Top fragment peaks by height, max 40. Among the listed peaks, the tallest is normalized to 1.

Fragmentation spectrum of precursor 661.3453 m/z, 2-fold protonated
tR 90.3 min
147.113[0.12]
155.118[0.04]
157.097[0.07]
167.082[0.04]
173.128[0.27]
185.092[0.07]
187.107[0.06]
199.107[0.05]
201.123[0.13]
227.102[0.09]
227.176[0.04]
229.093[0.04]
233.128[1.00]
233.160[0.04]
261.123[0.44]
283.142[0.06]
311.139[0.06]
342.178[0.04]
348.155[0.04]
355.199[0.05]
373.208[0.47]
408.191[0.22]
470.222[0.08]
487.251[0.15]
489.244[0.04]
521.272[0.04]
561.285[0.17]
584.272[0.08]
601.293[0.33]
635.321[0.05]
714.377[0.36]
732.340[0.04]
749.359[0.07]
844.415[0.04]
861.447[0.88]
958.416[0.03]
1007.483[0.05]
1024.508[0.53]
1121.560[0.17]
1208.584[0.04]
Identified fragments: y1 at 147.113, y3 at 373.208, y4 at 487.251, y5 at 601.293, y6 at 714.377, y7 at 861.447, y8 at 1024.508, y9 at 1121.560, y9(2+) at 561.285, y10 at 1208.584, b2 at 201.123, y3-H2O at 355.199, y4-NH3 at 470.222, y5-NH3 at 584.272, y7-NH3 at 844.415, y8-NH3 at 1007.483, a2 at 173.128, internal SP-CO at 157.097, internal SP-H2O at 167.082, internal SP at 185.092, internal PE-CO at 199.107, internal PE at 227.102, internal NN at 229.093, internal PY-CO at 233.128, internal PY at 261.123, internal YF-CO at 283.142, internal YF at 311.139, internal INN at 342.178, internal SPY at 348.155, internal PYF at 408.191, internal FINN at 489.244, internal PYFI at 521.272, internal PYFIN at 635.321, internal PYFINN at 749.359
Proposed peptide: LSPYFINNPEK, 99%
Chemical formula: C62H92N14O18 | Monoisotopic mass: 1320.6714 Da | Explained intensity: 96% | Backbone bonds with an ion: 9 of 10 | Source protein: Chaperonin GroEL (groEL, Q1LQS4) | Location: 200-210 | Measured neutral mass: 1320.676 Da

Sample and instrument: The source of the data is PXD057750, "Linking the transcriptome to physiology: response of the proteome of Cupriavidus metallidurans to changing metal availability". The sample was sourced from Cupriavidus metallidurans CH34. Sample details: medium: Tris-buffered mineral salt medium with sodium gluconate. Digestion enzyme: trypsin. Data were collected with HCD fragmentation on Orbitrap Exploris 480.